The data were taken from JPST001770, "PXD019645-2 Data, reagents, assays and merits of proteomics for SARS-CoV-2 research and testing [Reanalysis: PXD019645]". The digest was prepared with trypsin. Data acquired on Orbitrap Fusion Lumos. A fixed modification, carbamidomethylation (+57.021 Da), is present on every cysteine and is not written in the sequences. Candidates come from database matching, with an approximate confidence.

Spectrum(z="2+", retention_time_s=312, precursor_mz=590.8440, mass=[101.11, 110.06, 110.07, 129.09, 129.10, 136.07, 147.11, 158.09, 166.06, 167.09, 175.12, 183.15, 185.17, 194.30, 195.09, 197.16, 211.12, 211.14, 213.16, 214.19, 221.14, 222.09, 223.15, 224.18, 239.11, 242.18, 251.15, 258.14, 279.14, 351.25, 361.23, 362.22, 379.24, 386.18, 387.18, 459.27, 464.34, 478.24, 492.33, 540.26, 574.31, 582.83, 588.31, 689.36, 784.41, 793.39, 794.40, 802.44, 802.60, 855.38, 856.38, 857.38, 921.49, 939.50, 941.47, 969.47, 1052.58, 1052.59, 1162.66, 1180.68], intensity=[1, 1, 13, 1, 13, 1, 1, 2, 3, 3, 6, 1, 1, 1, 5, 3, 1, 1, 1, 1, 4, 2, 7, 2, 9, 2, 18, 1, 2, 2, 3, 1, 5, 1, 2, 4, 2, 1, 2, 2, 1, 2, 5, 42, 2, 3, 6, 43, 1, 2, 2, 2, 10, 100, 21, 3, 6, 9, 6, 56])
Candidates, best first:
  KIHLTENGIR 80%
  KIHLTENGLR 20%
Mass alone cannot separate the I and L versions.
Observed mass: 1179.673 Da
Peak assignments (best match): 101.11 is a(1)+; 110.07 is imm(H); 158.09 is y(1)-NH3+; 175.12 is y(1)+; 214.19 is a(2)+; 223.15 is IH-CO internal; 224.18 is b(2)-H2O+; 242.18 is b(2)+; 251.15 is IH internal; 351.25 is a(3)+; 361.23 is b(3)-H2O+; 362.22 is b(3)-NH3+; 379.24 is b(3)+; 459.27 is y(4)+; 464.34 is a(4)+; 492.33 is b(4)+; 588.31 is y(5)+; 689.36 is y(6)+; 802.44 is y(7)+; 921.49 is y(8)-H2O+; 939.50 is y(8)+; 1052.58 is y(9)+; 1180.68 is precursor+